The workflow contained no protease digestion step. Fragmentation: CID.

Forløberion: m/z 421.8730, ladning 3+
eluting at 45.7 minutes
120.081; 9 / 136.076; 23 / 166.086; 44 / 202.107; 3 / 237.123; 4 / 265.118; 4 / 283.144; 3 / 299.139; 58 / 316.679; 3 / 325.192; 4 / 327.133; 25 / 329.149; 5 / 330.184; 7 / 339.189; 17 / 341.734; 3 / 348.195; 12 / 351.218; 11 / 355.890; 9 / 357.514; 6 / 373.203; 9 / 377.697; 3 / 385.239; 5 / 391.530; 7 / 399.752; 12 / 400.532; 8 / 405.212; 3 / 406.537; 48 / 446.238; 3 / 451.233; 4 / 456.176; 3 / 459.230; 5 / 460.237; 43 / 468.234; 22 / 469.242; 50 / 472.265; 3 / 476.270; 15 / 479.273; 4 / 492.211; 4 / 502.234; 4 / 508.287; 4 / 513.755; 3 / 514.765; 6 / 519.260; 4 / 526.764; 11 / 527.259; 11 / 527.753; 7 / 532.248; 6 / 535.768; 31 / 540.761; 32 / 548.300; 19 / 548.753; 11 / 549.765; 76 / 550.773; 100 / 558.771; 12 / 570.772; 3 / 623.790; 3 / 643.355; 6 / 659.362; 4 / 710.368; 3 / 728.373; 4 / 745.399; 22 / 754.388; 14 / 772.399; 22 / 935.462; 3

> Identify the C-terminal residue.
Residue: phenylalanine (F).

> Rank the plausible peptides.
YYEKLHTYF
How sure: near certain

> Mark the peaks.
120.081 [imm F], 136.076 [imm Y], 166.086 [y1+], 237.123 [int. TY-CO], 265.118 [int. TY], 299.139 [a2+], 327.133 [b2+], 329.149 [y2+], 456.176 [b3+], 459.230 [b7-H2O++], 460.237 [y7-H2O++], 468.234 [b7++], 469.242 [y7++], 508.287 [int. EKLH], 540.761 [b8-H2O++], 549.765 [b8++], 550.773 [y8++], 935.462 [b7+]

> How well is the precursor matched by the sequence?
m/z calculated: 421.8730. Resulting error: 0.0 ppm.

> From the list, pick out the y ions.
y1, y2, y7 and y8.

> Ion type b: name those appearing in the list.
b2, b3, b7 and b8.